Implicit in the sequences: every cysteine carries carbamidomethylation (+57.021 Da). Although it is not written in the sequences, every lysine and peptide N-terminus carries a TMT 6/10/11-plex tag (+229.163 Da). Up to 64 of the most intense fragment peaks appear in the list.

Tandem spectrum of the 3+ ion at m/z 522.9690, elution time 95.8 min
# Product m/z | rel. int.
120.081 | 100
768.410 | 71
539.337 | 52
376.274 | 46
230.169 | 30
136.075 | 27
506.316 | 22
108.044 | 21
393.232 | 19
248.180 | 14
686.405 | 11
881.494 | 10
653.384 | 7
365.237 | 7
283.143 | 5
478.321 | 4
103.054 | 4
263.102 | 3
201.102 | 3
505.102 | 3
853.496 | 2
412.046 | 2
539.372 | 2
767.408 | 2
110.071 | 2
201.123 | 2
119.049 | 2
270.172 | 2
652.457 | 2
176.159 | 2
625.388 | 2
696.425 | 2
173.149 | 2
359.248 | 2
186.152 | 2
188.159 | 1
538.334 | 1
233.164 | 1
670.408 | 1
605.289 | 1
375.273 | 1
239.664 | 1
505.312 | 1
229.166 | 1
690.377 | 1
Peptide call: YIFDLFYK
Estimated confidence: 0.99
Elemental formula: C74[13C]8H117N11[15N]2O17; Monoisotopic mass: 1565.8899 Da; Explained intensity: 83%; Protein: Protein BUD31 homolog (Bud31, Q6PGH1)
Marked peaks:
m/z 120.08: Imm-F
m/z 136.08: Imm-Y
m/z 230.17: intact tag
m/z 263.10: int(FD)
m/z 270.17: y2++
m/z 359.25: y1-NH3
m/z 365.24: a1
m/z 376.27: y1
m/z 393.23: b1
m/z 478.32: a2
m/z 506.32: b2
m/z 539.34: y2
m/z 625.39: a3
m/z 653.38: b3
m/z 686.41: y3
m/z 768.41: b4
m/z 853.50: a5
m/z 881.49: b5

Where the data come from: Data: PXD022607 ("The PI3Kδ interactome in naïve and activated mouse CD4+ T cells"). The analysed material came from Mus musculus. Recorded for this sample: material: CD4+ T cell blasts; extract: streptavidin affinity purification; mixed: p110δ-AviTag vs control pull-down, unstimulated vs TCR-stimulated. Proteolysis: trypsin. The peptide ions were fragmented by HCD; the mass spectrometer was Q Exactive Plus.